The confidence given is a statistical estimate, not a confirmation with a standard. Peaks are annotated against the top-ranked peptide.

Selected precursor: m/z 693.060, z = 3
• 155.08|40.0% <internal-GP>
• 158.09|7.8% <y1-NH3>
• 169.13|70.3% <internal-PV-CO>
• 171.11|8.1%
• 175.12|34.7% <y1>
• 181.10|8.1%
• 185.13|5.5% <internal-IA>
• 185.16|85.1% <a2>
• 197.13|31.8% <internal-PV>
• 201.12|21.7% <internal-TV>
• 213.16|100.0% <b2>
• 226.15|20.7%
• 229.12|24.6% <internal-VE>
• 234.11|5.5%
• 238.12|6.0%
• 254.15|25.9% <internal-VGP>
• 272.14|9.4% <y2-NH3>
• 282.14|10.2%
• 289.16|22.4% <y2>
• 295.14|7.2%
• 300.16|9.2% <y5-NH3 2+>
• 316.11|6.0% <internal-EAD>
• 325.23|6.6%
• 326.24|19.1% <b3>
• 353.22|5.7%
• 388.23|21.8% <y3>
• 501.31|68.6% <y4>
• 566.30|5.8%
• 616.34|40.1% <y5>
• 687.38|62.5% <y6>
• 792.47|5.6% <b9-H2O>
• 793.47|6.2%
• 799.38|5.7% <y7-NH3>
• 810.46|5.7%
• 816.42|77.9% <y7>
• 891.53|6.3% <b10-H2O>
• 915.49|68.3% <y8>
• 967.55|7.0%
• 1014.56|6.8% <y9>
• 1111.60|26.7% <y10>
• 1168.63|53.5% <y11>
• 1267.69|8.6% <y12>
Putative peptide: VLIAGGPTTVGPVVEADLVNR 0.99
Modifications: none
Chemical formula: C92H157N25O29
Backbone bonds with an ion: 14 of 20
Observed mass: 2076.158 Da

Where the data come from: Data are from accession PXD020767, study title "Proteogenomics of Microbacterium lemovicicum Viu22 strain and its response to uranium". The sample was prepared from Microbacterium sp. LEw-1055. Sample details: strain: Viu22. Protease for the digest: trypsin. The measurements were made on Q Exactive HF.